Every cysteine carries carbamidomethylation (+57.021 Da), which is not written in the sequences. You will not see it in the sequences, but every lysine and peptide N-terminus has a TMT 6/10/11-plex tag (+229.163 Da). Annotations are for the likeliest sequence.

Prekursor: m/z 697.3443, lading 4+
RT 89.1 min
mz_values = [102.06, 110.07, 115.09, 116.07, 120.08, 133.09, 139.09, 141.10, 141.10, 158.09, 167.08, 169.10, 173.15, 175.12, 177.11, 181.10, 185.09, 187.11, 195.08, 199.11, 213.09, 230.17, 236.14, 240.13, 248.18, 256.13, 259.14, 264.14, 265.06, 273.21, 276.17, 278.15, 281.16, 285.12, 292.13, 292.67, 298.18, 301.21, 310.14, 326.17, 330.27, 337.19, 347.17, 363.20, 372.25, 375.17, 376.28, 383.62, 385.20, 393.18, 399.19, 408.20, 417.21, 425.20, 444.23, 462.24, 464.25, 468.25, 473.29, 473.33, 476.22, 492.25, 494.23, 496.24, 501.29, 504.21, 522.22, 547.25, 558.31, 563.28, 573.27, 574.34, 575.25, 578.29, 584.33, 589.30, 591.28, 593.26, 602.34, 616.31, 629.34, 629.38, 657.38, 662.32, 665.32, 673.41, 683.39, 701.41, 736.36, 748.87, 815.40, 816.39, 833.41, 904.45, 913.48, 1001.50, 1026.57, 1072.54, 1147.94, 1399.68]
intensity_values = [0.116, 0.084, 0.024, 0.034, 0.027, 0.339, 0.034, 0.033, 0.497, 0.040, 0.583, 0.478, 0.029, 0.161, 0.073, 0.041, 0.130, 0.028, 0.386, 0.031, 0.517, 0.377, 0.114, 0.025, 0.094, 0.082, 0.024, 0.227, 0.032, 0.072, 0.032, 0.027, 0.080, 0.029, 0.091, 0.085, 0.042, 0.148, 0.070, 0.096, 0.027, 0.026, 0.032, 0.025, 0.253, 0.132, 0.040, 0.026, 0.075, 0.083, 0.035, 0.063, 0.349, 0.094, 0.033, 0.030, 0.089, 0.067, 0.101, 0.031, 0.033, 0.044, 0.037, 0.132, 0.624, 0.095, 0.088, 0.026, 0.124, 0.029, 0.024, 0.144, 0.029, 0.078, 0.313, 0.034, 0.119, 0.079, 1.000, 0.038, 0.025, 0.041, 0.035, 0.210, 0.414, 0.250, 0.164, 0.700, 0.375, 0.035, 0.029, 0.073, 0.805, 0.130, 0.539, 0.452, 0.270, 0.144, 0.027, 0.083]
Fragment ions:
ion	m/z
y1	175.12
y2	276.17
y3	363.20
y4	464.25
y5	578.29
y6	665.32
y7	736.36
y8	833.41
y8^2+	417.21
y9	904.45
y10	1001.50
y11	1072.54
y14	1399.68
y15^2+	748.87
b1	301.21
b2	372.25
b3	501.29
b4	602.34
b5	701.41
b7	913.48
b8	1026.57
y1-NH3	158.09
y2-NH3	259.14
y8-H2O	815.40
y8-NH3	816.39
y8-H2O^2+	408.20
y10-H2O^2+	492.25
b4-H2O	584.33
b5-H2O	683.39
a1	273.21
a3	473.29
a4	574.34
a5	673.41
int. AP-CO	141.10
int. AP	169.10
int. PT-H2O	181.10
int. PD-CO	185.09
int. PT	199.11
int. PD	213.09
int. APA	240.13
int. PAS	256.13
int. PS[+79.9663]	265.06
int. TVP	298.18
int. PDL	326.17
int. APAP	337.19
int. PTEA	399.19
int. PPTE	425.20
int. PPTEA	496.24
immonium E	102.06
cleaved tag	230.17
First choice: AAETVPDLPS[+79.9663]PPTEAPAPASNTSTR
How sure: confident, 99%
Molecular formula: C113[13C]4H190N30[15N]O45P; Error: +3.8 ppm; Protein's organism: Mus musculus

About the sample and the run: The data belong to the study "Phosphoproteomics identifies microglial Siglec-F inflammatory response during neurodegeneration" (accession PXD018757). The biological source of the sample is Mus musculus. Recorded for this sample: method: TMT labelled, phosphopeptide enrichment, LC-MS/MS. The proteins underwent trypsin digestion. Fragmentation mode: HCD.